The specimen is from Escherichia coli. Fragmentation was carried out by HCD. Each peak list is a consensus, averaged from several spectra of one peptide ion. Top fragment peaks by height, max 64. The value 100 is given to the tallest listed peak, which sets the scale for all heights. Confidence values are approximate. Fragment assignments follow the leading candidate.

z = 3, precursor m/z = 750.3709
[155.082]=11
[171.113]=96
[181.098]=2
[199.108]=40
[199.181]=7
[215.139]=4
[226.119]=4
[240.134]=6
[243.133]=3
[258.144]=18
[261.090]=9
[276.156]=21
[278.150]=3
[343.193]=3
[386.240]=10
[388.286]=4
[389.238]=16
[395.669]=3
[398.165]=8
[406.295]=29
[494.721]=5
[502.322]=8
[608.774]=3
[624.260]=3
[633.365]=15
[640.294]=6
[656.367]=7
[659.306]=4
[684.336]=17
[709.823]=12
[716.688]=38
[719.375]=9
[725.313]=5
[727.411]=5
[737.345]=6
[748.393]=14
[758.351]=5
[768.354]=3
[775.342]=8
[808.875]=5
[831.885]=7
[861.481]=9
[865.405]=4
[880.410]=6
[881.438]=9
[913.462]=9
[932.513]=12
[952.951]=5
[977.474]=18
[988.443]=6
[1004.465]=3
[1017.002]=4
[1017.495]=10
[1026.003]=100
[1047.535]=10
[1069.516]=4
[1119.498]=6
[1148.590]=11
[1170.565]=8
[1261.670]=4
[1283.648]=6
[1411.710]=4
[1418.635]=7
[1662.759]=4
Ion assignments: 155.082 internal-PG, 171.113 a2, 181.098 b2-H2O, 199.108 b2, 215.139 internal-LT, 226.119 internal-PGA, 243.133 internal-IE, 258.144 y2-H2O, 276.156 y2, 278.150 b3-H2O, 343.193 internal-QLT, 389.238 y3, 398.165 internal-PGAGD, 502.322 y4, 633.365 y5, 684.336 y19^3, 716.688 y20^3, 748.393 y6, 861.481 y7, 913.462 y16^2, 932.513 y8, 977.474 y18^2, 988.443 b10, 1017.002 y19-H2O^2, 1017.495 y19-NH3^2, 1026.003 y19^2, 1047.535 y9, 1148.590 y10, 1261.670 y11
Proposed peptides: {"TPPGAGDEIQLTDAIDMLIEK with a sodium ion in place of a proton (+21.982 Da); the site is not settled": "99%"}
Species: Escherichia coli